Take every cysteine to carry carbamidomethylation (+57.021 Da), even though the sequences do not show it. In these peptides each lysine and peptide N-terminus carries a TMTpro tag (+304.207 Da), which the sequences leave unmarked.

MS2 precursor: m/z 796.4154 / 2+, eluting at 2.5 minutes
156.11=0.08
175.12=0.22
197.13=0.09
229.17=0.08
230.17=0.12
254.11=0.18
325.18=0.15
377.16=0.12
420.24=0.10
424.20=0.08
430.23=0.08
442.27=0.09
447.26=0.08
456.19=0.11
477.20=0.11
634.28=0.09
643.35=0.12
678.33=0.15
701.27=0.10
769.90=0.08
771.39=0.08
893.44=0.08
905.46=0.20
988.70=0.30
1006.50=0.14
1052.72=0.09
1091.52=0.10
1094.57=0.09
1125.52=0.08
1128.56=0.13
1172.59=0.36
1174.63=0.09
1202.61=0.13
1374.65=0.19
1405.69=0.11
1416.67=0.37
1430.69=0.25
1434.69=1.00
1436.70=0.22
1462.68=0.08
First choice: DEELGGTPVQSR
Assignment confidence: confident, 99%
Chemical formula: C60[13C]7H111N17[15N]2O25; Matched intensity: 24%; Backbone bonds with an ion: 6 of 11; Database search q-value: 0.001; From protein: Gelsolin (GSN, P06396); Residues: 514-525; Precursor neutral mass: 1590.816 Da; Order not shown by the fragments: L4-G6, P8-V9, Q10-S11
Explained peaks:
ion	m/z
y1	175.12
int(PVQ)	325.18
b1	420.24
b3	678.33
b6	905.46
b7	1006.50
y11	1172.59
a9	1174.63
b9	1202.61

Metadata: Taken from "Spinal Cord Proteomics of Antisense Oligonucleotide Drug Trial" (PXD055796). Origin (species): Homo sapiens. Digestion of the proteins employed trypsin. Setup: Orbitrap Astral, HCD.